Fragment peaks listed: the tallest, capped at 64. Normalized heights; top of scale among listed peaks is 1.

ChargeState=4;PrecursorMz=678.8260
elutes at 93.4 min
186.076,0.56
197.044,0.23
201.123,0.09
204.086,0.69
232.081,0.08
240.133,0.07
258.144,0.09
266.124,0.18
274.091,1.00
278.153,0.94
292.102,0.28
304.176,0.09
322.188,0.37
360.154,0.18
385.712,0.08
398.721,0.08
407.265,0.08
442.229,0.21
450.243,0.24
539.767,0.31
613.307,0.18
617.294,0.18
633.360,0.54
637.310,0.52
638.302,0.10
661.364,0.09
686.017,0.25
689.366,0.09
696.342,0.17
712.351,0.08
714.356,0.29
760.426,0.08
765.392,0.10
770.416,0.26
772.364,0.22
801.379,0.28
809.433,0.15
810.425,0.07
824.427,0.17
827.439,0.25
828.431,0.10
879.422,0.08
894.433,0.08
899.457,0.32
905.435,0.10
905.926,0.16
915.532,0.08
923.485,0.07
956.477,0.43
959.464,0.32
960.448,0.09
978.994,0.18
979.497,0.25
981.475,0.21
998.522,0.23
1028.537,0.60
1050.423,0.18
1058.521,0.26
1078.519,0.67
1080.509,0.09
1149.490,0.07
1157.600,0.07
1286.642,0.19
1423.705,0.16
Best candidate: VSEARPSTMVVEHPEFLK plus O-linked sugar of composition HexNAc1Hex1NeuAc1 (+656.228 Da), site not determined - 90%
Labelled peaks:
- HexNAc-H2O, 186.076
- HexNAc, 204.086
- NeuAc-H2O, 274.091
- NeuAc, 292.102
- y6^2, 385.712
- y3, 407.265
- y7^2, 450.243
- y5, 633.360
- b17^3, 637.310
- Y0^3, 686.017
- b13^2, 712.351
- y6, 770.416
- b8-18, 810.425
- b8, 828.431
- y7, 899.457
- b9, 959.464
- y17^2, 978.994
- y17^2 13C, 979.497
- y8, 998.522
- Y0^2, 1028.537
- b10, 1058.521
- b11, 1157.600
- b12, 1286.642
- b13, 1423.705

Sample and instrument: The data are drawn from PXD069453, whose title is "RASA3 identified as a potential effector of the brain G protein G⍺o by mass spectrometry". Material from Mus musculus was analysed. Sample conditions: material: whole brain lysate immunoprecipitate; treatment: anti-Gαo IP, GTPγS; dose: 100 µM nucleotide; extract: gel plug in-gel tryptic digest. The digesting enzyme was trypsin. Recorded on Q Exactive Plus.